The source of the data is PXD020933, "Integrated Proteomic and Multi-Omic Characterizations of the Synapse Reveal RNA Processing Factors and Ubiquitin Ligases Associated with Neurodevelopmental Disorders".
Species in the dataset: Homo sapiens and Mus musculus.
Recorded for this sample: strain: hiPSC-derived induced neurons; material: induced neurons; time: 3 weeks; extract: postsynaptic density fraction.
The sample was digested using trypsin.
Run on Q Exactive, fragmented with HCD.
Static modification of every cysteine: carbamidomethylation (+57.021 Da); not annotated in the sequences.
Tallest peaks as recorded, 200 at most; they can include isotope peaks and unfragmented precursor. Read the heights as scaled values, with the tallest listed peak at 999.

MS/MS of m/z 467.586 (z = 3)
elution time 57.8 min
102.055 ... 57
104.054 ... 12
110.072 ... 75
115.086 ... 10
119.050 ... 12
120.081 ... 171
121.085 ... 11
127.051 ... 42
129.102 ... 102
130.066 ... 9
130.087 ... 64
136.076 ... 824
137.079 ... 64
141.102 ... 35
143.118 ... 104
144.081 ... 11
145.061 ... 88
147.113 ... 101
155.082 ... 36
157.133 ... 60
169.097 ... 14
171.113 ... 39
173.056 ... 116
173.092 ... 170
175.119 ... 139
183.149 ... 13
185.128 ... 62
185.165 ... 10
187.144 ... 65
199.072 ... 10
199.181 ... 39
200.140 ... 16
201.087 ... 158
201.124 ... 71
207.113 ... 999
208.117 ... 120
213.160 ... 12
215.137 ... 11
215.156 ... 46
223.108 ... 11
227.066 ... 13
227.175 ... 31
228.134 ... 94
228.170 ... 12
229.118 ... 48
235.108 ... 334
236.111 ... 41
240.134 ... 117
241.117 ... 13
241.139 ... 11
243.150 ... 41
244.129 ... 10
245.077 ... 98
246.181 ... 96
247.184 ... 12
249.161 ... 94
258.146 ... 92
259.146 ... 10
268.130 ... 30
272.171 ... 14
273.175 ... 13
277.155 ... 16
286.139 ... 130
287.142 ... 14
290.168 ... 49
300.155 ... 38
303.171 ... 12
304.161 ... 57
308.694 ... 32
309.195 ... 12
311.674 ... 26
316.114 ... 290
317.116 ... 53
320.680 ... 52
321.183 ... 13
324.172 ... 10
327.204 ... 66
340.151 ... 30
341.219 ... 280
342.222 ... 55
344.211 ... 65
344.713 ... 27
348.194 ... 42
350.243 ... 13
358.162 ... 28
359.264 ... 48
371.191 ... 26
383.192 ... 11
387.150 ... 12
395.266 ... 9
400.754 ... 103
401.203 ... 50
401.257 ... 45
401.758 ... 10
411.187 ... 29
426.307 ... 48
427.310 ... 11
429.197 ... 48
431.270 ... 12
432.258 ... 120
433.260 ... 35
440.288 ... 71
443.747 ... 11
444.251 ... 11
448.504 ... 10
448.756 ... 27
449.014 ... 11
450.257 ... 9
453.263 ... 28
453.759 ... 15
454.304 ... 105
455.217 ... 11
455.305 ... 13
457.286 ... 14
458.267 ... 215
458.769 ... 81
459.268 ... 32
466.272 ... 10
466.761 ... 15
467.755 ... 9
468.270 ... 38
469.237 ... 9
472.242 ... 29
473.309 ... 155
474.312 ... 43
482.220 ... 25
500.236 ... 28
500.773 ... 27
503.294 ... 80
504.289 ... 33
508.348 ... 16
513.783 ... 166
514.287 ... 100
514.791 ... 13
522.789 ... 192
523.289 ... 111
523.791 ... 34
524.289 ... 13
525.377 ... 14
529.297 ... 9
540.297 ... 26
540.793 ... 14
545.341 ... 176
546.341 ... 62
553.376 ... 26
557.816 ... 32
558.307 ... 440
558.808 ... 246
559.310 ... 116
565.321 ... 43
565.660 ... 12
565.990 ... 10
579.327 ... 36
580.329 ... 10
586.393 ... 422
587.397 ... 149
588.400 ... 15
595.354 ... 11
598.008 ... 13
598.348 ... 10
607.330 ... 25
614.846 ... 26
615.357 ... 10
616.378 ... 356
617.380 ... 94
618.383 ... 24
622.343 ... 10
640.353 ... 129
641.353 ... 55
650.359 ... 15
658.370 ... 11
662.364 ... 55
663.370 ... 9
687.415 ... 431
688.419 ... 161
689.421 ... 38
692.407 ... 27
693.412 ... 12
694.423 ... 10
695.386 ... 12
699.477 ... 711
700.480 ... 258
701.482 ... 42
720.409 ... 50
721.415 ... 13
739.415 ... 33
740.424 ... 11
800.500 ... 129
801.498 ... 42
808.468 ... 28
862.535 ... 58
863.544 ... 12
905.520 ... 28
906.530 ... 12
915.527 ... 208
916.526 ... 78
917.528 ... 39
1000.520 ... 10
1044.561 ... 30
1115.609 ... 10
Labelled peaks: y1 +R (175.119), y2 +Q(+0.98) (304.161), y3 +K (432.258), y4 +L (545.341), y5 +A (616.378), y5^2 (308.694), y6 +A (687.415), y6^2 (344.211), y7 +L (800.500), y7^2 (400.754), y8 +D (915.527), y8^2 (458.267), y9 +E (1044.561), y9^2 (522.789), y10 +A (1115.609), y10^2 (558.307), y11^2 +L (614.846), b2 +DG (173.056), b3 +L (286.139), y9-H2O^2 (513.783), b3-H2O (268.130), a2 (145.061), a3 (258.146), int(DLA) (300.155), int(AED) (316.114), int(EDL-H2O) (340.151), int(EDL) (358.162), int(GLAE) (371.191), int(LAED) (429.197), immonium E (102.055), b3 13C (287.142), y5^2 13C (309.195), int(AED) 13C (317.116), y6^2 13C (344.713), y7^2 13C (401.257), y7^2 13C2 (401.758), y3 13C (433.260), y8^2 13C (458.769), y8^2 13C2 (459.268), y9-H2O^2 13C (514.287), y9-H2O^2 13C2 (514.791), y9^2 13C (523.289), y9^2 13C2 (523.791), y9^2 13C3 (524.289), y4 13C (546.341), y10^2 13C (558.808), y10^2 13C2 (559.310), y5 13C (617.380), y5 13C2 (618.383), y6 13C (688.419), y6 13C2 (689.421), y7 13C (801.498), y8 13C (916.526), y8 13C2 (917.528)
Putative IDs:
1. DGLAEDLAALKQ(+0.98)R: 0.99
Chemical formula: C59H101N17O22
Calculated monoisotopic mass: 1399.7307 Da
Share of listed intensity explained: 37%
Cleavages seen: 11 of 12
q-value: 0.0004
Measured neutral mass: 1399.736 Da